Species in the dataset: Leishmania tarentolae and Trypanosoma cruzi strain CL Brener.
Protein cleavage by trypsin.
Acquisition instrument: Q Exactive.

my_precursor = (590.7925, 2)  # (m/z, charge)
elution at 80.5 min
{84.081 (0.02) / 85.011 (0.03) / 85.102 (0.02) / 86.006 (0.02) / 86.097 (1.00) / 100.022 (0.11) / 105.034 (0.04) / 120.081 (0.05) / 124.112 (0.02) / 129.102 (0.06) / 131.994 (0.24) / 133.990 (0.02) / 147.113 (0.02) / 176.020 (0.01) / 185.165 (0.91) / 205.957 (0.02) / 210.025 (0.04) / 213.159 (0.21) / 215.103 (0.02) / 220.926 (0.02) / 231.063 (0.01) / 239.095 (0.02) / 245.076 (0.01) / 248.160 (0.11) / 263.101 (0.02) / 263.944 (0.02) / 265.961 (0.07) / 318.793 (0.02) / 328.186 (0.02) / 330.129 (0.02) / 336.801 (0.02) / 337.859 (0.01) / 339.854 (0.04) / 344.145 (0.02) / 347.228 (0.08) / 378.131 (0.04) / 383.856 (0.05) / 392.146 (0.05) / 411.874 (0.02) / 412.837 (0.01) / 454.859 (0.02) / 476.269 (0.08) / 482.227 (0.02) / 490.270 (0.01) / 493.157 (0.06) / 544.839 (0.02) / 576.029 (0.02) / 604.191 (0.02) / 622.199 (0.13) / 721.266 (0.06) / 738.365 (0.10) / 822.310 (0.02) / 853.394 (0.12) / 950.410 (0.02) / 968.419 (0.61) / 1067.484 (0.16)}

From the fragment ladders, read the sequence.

Precursor neutral mass is 1179.570 Da (m/z 590.7925, charge state 2+).

The y series is read from the C-terminus and starts from water plus a proton (19.018):
y1 147.113: +128.095 = K
y2 248.160: +101.047 = T
y3 347.228: +99.068 = V
y4 476.269: +129.041 = E
y6 738.365: +262.096 = maybe D + F, or M + M; order not shown
y7 853.394: +115.029 = D
y8 968.419: +115.025 = D
y9 1067.484: +99.065 = V
Delta mass, final y ion to intact peptide (MH+): 113.09 = L/I

b ions: N-terminus first, starting mass one proton (1.007):
b2 213.159: +212.152 = maybe L/I + V; order not shown
b3 328.186: +115.027 = D

Result: LVDD<gap 262.096>EVTK, incomplete where a mass is shown. Mass does not tell L from I, so L stands for either.

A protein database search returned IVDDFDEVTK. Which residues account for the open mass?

262.096: FD, 262.095 by calculation
Total: 1179.566 Da calculated, 1179.570 Da from the precursor.

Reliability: confident, 99%
Fragment annotation: imm. K-NH3 (84.081); imm. L/I (86.097); imm. F (120.081); y1-H2O (129.102); y1 (147.113); a2 (185.165); b2 (213.159); VD internal (215.103); DD internal (231.063); DE internal (245.076); y2 (248.160); DF internal (263.101); b3 (328.186); VDD internal (330.129); DEV internal (344.145); y3 (347.228); DDF internal (378.131); FDE internal (392.146); y4 (476.269); DDFD internal (493.157); y6 (738.365); y7 (853.394); y8-H2O (950.410); y8 (968.419); y9 (1067.484)